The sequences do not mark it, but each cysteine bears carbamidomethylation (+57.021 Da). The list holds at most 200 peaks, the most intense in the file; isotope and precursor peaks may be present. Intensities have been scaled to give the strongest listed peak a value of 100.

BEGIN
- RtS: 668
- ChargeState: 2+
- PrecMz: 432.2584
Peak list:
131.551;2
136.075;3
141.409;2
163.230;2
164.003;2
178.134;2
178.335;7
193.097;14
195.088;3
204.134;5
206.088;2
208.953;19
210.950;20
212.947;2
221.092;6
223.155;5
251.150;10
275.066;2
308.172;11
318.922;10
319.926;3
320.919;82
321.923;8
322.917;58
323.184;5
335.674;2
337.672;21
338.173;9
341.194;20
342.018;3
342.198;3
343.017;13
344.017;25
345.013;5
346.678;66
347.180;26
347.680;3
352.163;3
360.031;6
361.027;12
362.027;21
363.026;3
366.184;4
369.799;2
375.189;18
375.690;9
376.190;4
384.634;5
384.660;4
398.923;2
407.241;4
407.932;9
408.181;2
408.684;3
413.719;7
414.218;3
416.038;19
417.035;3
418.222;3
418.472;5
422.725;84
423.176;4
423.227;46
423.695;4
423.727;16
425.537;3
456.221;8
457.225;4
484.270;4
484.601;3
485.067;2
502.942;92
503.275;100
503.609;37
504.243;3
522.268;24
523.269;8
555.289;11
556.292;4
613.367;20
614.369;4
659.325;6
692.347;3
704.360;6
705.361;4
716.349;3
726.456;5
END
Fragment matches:
mz,ion
613.367,y5+
726.456,y6+
251.150,b2+
223.155,a2+
614.369,y5+ iso1
Putative peptide: HLQQIPK
ID confidence: 70%

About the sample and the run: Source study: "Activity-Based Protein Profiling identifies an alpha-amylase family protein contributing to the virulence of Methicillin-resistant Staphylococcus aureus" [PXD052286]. The material is from Staphylococcus aureus. Conditions of this sample: strain: USA300 JE2; material: cells; medium: tryptic soy agar with 100 mM MgCl2; time: 24 h growth; extract: streptavidin enrichment of probe-labelled proteins. Digestion of the proteins employed trypsin. Instrument: LTQ Orbitrap, CID.